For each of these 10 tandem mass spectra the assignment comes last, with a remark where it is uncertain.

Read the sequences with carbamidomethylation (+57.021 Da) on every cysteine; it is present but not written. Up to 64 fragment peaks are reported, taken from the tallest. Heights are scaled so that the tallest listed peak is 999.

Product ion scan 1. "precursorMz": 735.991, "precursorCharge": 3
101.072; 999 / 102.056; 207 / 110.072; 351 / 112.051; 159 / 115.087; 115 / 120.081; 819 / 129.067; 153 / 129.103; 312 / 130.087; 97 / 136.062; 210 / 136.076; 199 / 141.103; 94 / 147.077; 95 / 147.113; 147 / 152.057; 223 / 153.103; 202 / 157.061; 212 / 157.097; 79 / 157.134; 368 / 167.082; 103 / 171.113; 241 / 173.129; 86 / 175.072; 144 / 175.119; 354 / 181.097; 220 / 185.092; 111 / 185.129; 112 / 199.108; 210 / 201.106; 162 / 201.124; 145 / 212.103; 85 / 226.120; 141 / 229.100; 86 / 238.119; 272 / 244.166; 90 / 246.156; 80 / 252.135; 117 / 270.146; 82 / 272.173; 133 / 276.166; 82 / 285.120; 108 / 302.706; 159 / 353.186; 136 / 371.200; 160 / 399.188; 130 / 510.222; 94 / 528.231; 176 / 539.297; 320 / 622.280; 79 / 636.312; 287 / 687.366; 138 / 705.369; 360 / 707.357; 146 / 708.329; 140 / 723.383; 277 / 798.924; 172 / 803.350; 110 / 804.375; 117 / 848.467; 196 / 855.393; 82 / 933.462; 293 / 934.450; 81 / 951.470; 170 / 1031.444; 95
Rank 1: SSQPTPTAEEFPMPS[+79.9663]PAHSK (confidence 90%)
Modifications: phosphorylation on S15; Molecular formula: C92H141N24O35PS; Protein: Arid/bright domain-containing protein (NCU05891, Q7S517); Residues the ladder does not order: Q3-F11, P12-M13, P14-S15, P16-A17, H18-S19
Fragment annotation:
Q immonium	101.072
F immonium	120.081
y7-H3PO4	705.369
H immonium	110.072
y5	539.297
y1-H2O	129.103
y9-H3PO4	933.462
b2-H2O	157.061
E immonium	102.056
internal PTAEE	528.231
y3	371.200
y1	147.113
b2	175.072
y7-H3PO4²⁺	353.186
internal PTAE	399.188
y15-H3PO4²⁺	804.375
y7	803.350
b3-H2O	285.120
y1-NH3	130.087
a2	147.077
y9	1031.444
y5²⁺	270.146

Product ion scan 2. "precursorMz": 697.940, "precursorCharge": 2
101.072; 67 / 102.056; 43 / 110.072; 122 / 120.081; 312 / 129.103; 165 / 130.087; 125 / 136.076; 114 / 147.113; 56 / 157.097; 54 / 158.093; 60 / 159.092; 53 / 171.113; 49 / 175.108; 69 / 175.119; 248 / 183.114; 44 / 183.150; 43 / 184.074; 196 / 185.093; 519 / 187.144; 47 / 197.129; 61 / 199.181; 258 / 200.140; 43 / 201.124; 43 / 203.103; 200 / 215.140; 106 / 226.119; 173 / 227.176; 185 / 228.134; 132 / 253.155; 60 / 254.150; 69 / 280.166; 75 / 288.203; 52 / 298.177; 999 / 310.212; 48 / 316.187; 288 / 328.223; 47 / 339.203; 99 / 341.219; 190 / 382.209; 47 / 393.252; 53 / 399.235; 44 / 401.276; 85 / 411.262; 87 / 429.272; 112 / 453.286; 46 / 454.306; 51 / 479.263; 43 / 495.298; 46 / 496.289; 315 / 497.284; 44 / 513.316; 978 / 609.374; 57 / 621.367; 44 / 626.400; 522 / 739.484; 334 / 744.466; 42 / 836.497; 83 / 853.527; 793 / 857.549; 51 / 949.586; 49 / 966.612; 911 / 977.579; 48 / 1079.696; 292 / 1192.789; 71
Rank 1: TTLILNLLPQLR (confidence 99%)
Modifications: none; Molecular formula: C64H115N17O17; Protein: CobW domain-containing protein (NCU03781, Q1K7A1); Residues the ladder does not order: P9-Q10
Fragment annotation:
b3-H2O	298.177
y4	513.316
y8	966.612
y7	853.527
y5	626.400
b2-H2O	185.093
y6	739.484
y4-NH3	496.289
y9	1079.696
b3	316.187
internal LI-CO	199.181
y1	175.119
b2	203.103
internal ILN	341.219
internal LI	227.176
internal PQ	226.119
internal LN	228.134
b4	429.272
internal TL	215.140
internal LPQ	339.203
b4-H2O	411.262
a4	401.276
y7-NH3	836.497
y10	1192.789
a2	175.108
Q immonium	101.072
internal TL-H2O	197.129
y1-NH3	158.093
y5-NH3	609.374
y2	288.203
internal LILN	454.306
y8-NH3	949.586
internal TLI-H2O	310.212
internal TLI	328.223
internal TL-CO	187.144
y3-NH3	399.235
internal LN-CO	200.140

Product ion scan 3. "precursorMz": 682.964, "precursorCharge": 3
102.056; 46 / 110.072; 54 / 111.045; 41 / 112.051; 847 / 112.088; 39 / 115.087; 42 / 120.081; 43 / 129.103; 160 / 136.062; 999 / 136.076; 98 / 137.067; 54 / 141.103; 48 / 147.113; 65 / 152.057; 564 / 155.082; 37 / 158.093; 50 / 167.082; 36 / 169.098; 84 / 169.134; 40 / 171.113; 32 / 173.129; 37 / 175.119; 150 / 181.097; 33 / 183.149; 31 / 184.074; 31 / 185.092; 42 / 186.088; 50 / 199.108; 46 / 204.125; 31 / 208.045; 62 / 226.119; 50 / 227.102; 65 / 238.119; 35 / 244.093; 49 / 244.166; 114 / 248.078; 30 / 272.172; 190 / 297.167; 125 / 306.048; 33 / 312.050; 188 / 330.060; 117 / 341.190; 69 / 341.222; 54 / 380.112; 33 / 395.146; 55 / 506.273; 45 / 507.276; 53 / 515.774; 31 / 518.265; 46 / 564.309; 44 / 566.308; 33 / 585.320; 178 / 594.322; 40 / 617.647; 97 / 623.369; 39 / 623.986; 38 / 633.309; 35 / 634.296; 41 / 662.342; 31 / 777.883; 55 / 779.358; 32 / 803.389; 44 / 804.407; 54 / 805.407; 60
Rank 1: GRT[+79.9663]PPGASDSYVPSRS[+79.9663]PR (confidence 75%); or GRT[+79.9663]PPGASDSYVPS[+79.9663]RSPR (confidence 10%)
Localization is not certain.
Protein: Uncharacterized protein (NCU01527, Q7RY63)
Fragment annotation (first sequence):
y2	272.172
y1	175.119
b3-H3PO4	297.167
Y immonium	136.076
y3-H3PO4	341.190
y15-H3PO4²⁺	777.883
b3	395.146
y1-NH3	158.093
b13-H3PO4²⁺	634.296
R-NH3 immonium	112.088
y6	779.358
y9-H3PO4²⁺	515.774

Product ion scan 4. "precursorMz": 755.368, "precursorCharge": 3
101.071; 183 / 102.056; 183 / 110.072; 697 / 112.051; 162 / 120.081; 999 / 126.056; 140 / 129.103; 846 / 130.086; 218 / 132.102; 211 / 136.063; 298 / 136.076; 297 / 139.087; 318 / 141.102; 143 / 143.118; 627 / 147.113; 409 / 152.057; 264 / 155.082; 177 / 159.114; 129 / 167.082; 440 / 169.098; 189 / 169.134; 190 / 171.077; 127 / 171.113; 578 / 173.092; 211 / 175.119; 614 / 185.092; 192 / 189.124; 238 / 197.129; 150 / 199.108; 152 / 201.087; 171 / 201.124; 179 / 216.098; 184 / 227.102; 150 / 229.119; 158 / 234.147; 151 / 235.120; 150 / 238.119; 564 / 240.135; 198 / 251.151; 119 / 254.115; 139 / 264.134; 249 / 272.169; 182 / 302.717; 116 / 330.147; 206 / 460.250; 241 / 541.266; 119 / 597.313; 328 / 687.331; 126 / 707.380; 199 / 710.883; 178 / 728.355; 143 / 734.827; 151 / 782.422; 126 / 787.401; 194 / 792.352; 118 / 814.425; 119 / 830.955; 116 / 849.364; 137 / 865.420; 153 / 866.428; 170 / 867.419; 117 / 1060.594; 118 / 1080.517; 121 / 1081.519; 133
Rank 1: VATTS[+79.9663]PPPHATPVLQHQQM[+15.9949]K (confidence 35%); or VATT[+79.9663]SPPPHATPVLQHQQM[+15.9949]K (confidence 10%); or TPRT[+79.9663]GNAAERGPPPPPTHAMK at M+1 (confidence 5%); or VAT[+79.9663]TSPPPHATPVLQHQQM[+15.9949]K (confidence 5%)
Fragment annotation (first sequence):
y1-H2O	129.103
H immonium	110.072
a2	143.118
b2	171.113
y1	147.113
y1-NH3	130.086
Q immonium	101.071
y14-CH4SO²⁺	782.422
y5	687.331
y14²⁺	814.425
y9-CH4SO	1060.594

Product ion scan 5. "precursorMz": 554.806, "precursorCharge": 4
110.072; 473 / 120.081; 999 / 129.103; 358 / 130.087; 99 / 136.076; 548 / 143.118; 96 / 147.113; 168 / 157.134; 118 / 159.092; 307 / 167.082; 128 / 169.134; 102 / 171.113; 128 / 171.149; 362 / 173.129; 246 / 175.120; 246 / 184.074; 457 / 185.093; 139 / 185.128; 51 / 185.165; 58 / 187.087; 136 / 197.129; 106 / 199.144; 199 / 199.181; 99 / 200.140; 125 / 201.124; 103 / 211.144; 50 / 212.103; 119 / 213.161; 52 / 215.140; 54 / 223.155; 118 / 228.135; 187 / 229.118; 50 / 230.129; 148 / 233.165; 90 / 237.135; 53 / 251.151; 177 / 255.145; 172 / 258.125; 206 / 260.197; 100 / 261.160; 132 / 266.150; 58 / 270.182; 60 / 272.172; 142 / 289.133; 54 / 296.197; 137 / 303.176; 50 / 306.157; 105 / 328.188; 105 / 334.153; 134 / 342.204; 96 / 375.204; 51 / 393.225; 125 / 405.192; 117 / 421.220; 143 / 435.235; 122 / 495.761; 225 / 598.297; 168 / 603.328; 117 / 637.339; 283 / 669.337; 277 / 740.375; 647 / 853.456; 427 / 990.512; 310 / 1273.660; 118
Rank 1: VVAWFLNLPSVHLAAYYPR (confidence 99%)
Modifications: none; Molecular formula: C109H158N26O24; Protein: Aspartate--tRNA ligase, cytoplasmic (NCU00915, Q7SFD2); Residues the ladder does not order: W4-F5, L6-L8, P9-V11
Fragment annotation:
F immonium	120.081
y6	740.375
Y immonium	136.076
H immonium	110.072
y7	853.456
a2	171.149
y8	990.512
W immonium	159.092
y11²⁺	637.339
y5	669.337
y1	175.120
y8²⁺	495.761
internal AW	258.125
b2	199.144
internal LN	228.135
internal HL	251.151
y2-NH3	255.145
y4	598.297
internal AW-CO	230.129
internal PSVH	421.220
y2	272.172
internal PS	185.093
internal WF	334.153
internal FL	261.160
internal VA	171.113
internal PS-H2O	167.082
internal LN-CO	200.140
internal HLAA	393.225
y3	435.235
internal LA-CO	157.134
internal HL-CO	223.155
y11	1273.660
internal AWF	405.192
b5	603.328
internal VA-CO	143.118
internal FL-CO	233.165
b3	270.182
internal VH	237.135
internal FLN	375.204
internal LA	185.128
internal LP	211.144

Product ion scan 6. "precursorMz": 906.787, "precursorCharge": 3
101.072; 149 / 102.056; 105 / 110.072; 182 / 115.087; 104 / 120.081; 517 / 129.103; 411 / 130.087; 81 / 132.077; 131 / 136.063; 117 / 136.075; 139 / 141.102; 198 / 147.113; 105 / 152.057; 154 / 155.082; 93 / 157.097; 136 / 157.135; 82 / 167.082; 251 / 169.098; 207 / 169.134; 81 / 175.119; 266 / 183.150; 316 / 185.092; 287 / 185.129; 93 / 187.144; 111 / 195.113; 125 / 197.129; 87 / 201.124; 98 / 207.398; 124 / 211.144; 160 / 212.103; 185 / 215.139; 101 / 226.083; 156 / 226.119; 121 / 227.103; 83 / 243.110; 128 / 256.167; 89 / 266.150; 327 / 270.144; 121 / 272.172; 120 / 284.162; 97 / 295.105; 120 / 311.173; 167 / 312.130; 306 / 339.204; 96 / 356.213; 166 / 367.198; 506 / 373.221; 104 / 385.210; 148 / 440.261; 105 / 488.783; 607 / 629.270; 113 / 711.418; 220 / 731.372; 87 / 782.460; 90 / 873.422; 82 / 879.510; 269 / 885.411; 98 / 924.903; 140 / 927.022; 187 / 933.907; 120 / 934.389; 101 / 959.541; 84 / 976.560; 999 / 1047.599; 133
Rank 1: NQS[+79.9663]LSANAPNVVLTDKVRPEWATK (confidence 45%); or NQSLS[+79.9663]ANAPNVVLTDKVRPEWATK (confidence 10%)
Localization is not certain.
Fragment annotation (first sequence):
y1-H2O	129.103
b3-H3PO4	312.130
y16²⁺	927.022
b2-NH3	226.083
Q immonium	101.072
b2	243.110
y1	147.113
E immonium	102.056
y6	731.372
y1-NH3	130.087

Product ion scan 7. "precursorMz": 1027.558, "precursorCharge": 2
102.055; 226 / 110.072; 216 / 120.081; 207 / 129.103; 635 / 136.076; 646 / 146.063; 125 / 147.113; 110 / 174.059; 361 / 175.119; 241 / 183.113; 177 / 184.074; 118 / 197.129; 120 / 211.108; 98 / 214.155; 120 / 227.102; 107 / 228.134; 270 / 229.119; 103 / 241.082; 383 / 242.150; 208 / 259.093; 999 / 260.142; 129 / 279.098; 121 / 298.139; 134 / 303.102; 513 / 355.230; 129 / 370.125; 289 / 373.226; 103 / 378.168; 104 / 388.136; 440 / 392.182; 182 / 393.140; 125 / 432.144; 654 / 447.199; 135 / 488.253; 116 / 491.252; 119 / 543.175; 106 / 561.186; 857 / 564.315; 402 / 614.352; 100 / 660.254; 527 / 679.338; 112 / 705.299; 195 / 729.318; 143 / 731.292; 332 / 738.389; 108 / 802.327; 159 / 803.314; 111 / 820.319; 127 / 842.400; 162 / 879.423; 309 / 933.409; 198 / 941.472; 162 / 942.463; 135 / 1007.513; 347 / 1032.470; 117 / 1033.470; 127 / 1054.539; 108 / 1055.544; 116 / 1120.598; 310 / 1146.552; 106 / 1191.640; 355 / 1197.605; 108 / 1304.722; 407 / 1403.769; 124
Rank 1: MKLDYVLALKAEDFLER (confidence 99%)
Modifications: none; Molecular formula: C94H152N22O27S; Protein: 40S ribosomal protein S9 (un-16, Q7SDY7); Residues the ladder does not order: M1-K2, A11-E12, F14-E16
Fragment annotation:
Y immonium	136.076
y11	1304.722
y4	564.315
y10	1191.640
y8	1007.513
y9	1120.598
y7	879.423
y1	175.119
E immonium	102.055
F immonium	120.081
internal LDY	392.182
b2	260.142
y12	1403.769
internal LDYV	491.252
b4	488.253
y5	679.338
internal DYV	378.168
b3	373.226

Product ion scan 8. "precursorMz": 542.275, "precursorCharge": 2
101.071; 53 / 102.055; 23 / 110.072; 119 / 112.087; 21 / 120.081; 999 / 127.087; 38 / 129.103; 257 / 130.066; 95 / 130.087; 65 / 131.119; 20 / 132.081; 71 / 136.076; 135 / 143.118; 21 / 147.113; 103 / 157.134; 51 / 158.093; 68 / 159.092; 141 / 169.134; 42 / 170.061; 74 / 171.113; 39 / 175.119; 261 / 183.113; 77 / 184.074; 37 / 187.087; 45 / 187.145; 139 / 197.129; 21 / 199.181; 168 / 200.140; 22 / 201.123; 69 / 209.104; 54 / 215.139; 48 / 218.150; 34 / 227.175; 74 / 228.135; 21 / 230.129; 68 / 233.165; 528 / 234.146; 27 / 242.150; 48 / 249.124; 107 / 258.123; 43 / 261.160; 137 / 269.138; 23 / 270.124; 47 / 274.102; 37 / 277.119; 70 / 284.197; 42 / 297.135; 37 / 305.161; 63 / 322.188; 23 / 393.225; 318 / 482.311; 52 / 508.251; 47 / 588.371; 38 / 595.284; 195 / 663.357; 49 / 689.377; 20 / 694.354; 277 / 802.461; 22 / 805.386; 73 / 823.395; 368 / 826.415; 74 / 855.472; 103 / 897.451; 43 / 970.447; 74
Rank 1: LFEVSDAFR (confidence 99%)
Modifications: none; Molecular formula: C50H74N12O15; Protein: DNA-directed RNA polymerase subunit beta (NCU05120, Q7RYF4); Residues the ladder does not order: L1-F2
Fragment annotation:
F immonium	120.081
a2	233.165
y7	823.395
y3	393.225
y6	694.354
y1	175.119
y5	595.284
b2	261.160
internal FE-CO	249.124
y7-H2O	805.386
internal FE	277.119
y1-NH3	158.093
y2-NH3	305.161
y4	508.251
internal SDA	274.102
y2	322.188
E immonium	102.055
R-NH3 immonium	112.087

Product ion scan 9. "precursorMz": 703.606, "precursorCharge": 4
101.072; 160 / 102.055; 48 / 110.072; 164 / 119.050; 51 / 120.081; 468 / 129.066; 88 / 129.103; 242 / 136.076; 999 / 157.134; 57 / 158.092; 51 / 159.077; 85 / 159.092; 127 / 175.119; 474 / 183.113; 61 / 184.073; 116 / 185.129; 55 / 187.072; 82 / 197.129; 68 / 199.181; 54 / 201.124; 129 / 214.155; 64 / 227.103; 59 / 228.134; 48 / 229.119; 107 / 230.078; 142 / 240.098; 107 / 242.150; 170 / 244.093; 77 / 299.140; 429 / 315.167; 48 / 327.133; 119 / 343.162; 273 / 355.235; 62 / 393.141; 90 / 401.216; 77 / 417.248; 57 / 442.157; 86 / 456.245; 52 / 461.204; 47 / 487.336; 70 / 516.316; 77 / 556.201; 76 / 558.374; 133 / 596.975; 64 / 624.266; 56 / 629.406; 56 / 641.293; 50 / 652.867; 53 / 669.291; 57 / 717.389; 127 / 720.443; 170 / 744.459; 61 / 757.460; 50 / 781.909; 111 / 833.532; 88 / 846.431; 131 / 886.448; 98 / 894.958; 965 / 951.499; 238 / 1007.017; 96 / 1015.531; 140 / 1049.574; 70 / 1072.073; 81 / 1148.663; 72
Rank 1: YYNDLLQLPEEEREQFWAALKR (confidence 99%)
Modifications: none; Molecular formula: C129H191N33O38; Protein: Methyltransferase (NCU05301, Q7S8Z9); Residues the ladder does not order: N3-D4, R13-F16, A19-K21
Fragment annotation:
Y immonium	136.076
y14²⁺	894.958
y1	175.119
F immonium	120.081
a2	299.140
internal NDL	343.162
y15²⁺	951.499
internal LQ	242.150
Q immonium	101.072
internal ND	230.078
y16²⁺	1015.531
y5	558.374
y13²⁺	846.431
internal DL-CO	201.124
y11²⁺	717.389
W immonium	159.092
b2	327.133
y12²⁺	781.909
internal DL	229.119
y14-NH3²⁺	886.448
y16-NH3²⁺	1007.017
internal YND	393.141
y17²⁺	1072.073
b4	556.201
y4	487.336
internal LQ-CO	214.155
y14³⁺	596.975
internal LLQ	355.235
y6	744.459
internal PE	227.103
internal AL-CO	157.134
b5	669.291
internal AL	185.129
y10²⁺	652.867
internal NDLL	456.245
y1-NH3	158.092
a5	641.293
E immonium	102.055

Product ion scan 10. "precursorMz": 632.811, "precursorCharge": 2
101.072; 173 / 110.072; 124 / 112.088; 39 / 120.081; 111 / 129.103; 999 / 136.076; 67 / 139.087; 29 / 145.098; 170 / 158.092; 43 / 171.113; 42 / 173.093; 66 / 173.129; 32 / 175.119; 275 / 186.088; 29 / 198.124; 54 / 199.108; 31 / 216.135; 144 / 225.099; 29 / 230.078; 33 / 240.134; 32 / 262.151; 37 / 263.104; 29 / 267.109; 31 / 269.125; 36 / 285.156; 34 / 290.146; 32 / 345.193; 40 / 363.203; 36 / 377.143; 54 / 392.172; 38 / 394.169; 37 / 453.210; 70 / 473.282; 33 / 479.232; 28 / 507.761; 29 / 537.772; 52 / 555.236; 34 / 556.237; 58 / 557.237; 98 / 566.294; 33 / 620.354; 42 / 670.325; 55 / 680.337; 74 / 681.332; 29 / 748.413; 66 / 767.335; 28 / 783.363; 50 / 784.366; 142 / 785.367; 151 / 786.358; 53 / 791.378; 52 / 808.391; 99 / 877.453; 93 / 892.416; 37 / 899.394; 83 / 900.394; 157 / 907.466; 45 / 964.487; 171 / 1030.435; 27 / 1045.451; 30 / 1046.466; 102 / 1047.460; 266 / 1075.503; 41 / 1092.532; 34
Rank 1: TAQGVQNLYDR (confidence 90%)
Modifications: none; Molecular formula: C53H85N17O19; Protein: Methylenetetrahydrofolate reductase 1 (NCU07690, Q7S830); Residues the ladder does not order: T1-A2
Fragment annotation:
y1	175.119
Q immonium	101.072
y8	964.487
a2	145.098
y6	808.391
y5	680.337
y3	453.210
Y immonium	136.076
b2	173.093
y9-H2O²⁺	537.772
y7	907.466
y1-NH3	158.092
R-NH3 immonium	112.088
internal QGV	285.156
y4	566.294
y2	290.146
b7-H2O	681.332

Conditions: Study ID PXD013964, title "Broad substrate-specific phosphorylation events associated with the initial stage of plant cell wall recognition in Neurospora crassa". The sample material stems from Neurospora crassa. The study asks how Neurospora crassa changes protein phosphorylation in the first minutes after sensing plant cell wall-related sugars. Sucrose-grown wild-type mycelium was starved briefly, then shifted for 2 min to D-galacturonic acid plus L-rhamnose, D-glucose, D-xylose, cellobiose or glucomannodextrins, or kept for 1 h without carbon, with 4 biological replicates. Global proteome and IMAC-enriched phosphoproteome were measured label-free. Cleavage enzyme: trypsin. Mass spectrometer: Q Exactive.